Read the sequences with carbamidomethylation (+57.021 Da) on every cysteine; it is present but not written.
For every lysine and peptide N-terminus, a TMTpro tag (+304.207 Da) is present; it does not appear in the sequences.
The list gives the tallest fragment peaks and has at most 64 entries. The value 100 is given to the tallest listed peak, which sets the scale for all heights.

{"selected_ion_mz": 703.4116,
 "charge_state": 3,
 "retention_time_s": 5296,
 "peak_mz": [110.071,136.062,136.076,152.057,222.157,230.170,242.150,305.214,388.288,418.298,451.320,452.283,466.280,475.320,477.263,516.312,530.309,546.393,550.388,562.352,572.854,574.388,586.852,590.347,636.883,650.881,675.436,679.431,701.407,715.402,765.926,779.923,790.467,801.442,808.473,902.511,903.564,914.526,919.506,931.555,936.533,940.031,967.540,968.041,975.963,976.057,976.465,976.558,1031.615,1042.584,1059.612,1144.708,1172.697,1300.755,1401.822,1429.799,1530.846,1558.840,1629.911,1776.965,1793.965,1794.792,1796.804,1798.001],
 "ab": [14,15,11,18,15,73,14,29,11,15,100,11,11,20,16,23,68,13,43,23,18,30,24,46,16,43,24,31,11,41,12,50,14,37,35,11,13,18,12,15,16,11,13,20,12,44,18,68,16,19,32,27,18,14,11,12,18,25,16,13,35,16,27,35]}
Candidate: EREVLQLQEEVK (prob. 98%)
Calculated mass: 2107.2134 Da
Precursor mass error: -0.2 ppm
Backbone bonds with an ion: 7 of 11
Measured neutral mass: 2107.213 Da
Interpreted peaks: 242.150 LQ internal; 305.214 cleaved tag; 451.320 y(1); 466.280 b(5)++; 516.312 y(6)-H2O++; 530.309 b(6)++; 550.388 y(2); 586.852 b(7)++; 636.883 y(8)-H2O++; 650.881 b(8)++; 679.431 y(3); 715.402 b(9)++; 779.923 b(10)++; 790.467 y(4)-H2O; 801.442 b(4)-NH3; 808.473 y(4); 903.564 a(5); 914.526 b(5)-NH3; 919.506 y(5)-NH3; 931.555 b(5); 936.533 y(5); 1031.615 a(6); 1042.584 b(6)-NH3; 1059.612 b(6); 1144.708 a(7); 1172.697 b(7); 1300.755 b(8); 1429.799 b(9); 1530.846 a(10); 1558.840 b(10)

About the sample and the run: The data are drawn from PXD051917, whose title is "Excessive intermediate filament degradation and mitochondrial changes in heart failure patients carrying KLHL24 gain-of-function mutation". Species sampled: Homo sapiens. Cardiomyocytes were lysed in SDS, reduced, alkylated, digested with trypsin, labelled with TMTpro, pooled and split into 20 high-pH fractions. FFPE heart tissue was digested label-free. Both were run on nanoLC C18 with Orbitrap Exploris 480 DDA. Proteolysis was carried out with trypsin. The instrument was Orbitrap Exploris 480, and the fragmentation method was HCD.